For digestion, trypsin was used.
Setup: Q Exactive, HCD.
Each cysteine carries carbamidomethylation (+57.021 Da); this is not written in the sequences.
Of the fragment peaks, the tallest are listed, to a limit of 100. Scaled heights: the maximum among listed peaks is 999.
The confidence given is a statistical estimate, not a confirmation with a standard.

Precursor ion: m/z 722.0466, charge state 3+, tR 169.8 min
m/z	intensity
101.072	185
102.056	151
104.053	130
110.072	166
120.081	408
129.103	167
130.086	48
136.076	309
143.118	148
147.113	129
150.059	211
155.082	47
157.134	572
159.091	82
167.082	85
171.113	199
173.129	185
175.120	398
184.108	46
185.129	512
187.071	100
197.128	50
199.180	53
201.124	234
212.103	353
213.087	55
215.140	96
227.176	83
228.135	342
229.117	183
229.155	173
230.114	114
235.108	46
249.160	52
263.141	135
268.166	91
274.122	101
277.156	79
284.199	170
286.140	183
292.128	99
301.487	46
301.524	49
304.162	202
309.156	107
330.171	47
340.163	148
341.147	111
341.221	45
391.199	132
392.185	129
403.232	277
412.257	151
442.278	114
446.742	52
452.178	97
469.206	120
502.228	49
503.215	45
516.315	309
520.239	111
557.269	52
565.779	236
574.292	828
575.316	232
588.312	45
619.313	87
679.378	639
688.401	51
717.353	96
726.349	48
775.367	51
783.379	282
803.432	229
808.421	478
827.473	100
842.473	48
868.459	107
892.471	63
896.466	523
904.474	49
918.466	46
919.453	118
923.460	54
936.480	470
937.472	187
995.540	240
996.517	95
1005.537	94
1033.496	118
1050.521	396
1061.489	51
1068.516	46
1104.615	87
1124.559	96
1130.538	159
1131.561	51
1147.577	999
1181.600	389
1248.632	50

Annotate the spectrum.
y(1) (175.12); y(2) (304.16); y(3) (403.23); y(4) (516.32); y(5) (679.38); y(6) (808.42); y(7) (936.48); y(8) (1050.52); y(9) (1147.58); y(9)++ (574.29); y(10) (1248.63); b(2) (185.13); b(3) (284.20); b(4) (412.26); b(5) (575.32); b(6) (688.40); b(7) (803.43); y(7)-H2O (918.47); y(7)-NH3 (919.45); y(8)-NH3 (1033.50); y(9)-NH3++ (565.78); a(2) (157.13); int(PN-CO) (184.11); int(LT-H2O) (197.13); int(LD-CO) (201.12); int(PN) (212.10); int(LT) (215.14); int(VQ) (228.14); int(LD) (229.12); int(YL-CO) (249.16); int(YL) (277.16); int(QY) (292.13); int(PNQ) (340.16); int(IVQ) (341.22); int(VQY) (391.20); int(YLD) (392.19); int(PNQE) (469.21); int(QYLD) (520.24); imm. Q (101.07); imm. E (102.06); imm. Y (136.08)

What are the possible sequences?
AIVQYLDLTPNQEYLVER
Certainty: near certain, 99%

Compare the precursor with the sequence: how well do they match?
The m/z calculates to 722.0477, so the error is -1.5 ppm.

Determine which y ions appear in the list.
y1, y2, y3, y4, y5, y6, y7, y8, y9 and y10.